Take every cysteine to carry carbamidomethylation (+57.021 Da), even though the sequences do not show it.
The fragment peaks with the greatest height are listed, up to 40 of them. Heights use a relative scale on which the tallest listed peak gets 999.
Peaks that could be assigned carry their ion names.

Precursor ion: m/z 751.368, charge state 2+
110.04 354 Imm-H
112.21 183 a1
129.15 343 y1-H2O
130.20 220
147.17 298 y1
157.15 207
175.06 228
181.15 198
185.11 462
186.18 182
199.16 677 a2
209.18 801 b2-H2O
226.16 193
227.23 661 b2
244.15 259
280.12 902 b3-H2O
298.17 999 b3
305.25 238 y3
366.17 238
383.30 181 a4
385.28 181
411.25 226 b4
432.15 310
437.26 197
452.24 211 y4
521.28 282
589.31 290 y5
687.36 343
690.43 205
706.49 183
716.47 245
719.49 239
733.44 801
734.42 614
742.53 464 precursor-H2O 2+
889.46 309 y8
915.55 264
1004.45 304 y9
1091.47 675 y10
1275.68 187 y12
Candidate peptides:
1. [Delta:H(2)C(2)]-ISALSDNGEHFSAK, 0.85
2. none of these, 0.15
Modified residues: an acetaldehyde adduct on the N-terminus
Intensity explained: 58%
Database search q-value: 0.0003
Order not fixed by the main ion series: I1-S2, N7-E9, S12-A13

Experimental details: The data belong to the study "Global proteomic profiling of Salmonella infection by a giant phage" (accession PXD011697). This sample is of Salmonella phage SPN3US origin. Conditions of this sample: material: cells; medium: M9CA medium with glucose. The enzyme used for digestion was trypsin. For these measurements the instrument was Orbitrap Fusion Lumos. Fragment masses are of low resolution, good to about 0.5 m/z.